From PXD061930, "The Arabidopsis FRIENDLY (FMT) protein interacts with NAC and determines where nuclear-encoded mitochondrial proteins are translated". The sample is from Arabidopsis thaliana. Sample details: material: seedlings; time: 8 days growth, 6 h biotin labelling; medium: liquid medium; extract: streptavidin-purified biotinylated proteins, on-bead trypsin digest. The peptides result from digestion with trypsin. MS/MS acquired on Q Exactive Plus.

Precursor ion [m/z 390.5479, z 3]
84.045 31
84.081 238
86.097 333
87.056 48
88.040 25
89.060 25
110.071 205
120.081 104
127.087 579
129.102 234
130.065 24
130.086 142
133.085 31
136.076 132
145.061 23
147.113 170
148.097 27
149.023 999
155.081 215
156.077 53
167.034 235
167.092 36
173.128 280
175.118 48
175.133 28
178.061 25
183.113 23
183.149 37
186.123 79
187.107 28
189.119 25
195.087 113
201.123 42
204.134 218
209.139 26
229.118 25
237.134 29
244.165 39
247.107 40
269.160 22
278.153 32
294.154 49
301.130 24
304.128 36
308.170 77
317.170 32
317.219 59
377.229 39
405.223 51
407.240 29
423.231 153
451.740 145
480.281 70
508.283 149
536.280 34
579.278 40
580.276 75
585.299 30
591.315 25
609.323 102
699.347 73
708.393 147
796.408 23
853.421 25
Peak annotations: 84.045 (Imm-E-H2O) | 84.081 (Imm-K-NH3) | 86.097 (Imm-L/I) | 110.071 (Imm-H) | 127.087 (a2+) | 129.102 (y1-H2O+) | 130.086 (y1-NH3+) | 136.076 (Imm-Y) | 147.113 (y1+) | 155.081 (b2+) | 167.092 (int. GH-CO) | 186.123 (y2-H2O+) | 187.107 (y2-NH3+) | 195.087 (int. GH) | 201.123 (int. VE-CO) | 204.134 (y2+) | 209.139 (int. HV-CO) | 229.118 (int. VE) | 237.134 (int. HV) | 294.154 (int. GHV) | 308.170 (int. LGH) | 317.219 (y3+) | 405.223 (int. PLGH) | 407.240 (int. LGHV) | 423.231 (y7++) | 451.740 (y8++) | 480.281 (y4+) | 508.283 (y9++) | 591.315 (y5-H2O+) | 609.323 (y5+) | 708.393 (y6+) | 853.421 (b8+)
Call: GPLGHVEYLGK
Confidence: near certain, 99%
Other candidates: none
Modifications: none
Precursor mass error: -1.9 ppm
Bonds covered: 9 of 10
Neutral mass: 1168.622 Da
Order not shown by the fragments: G1-P2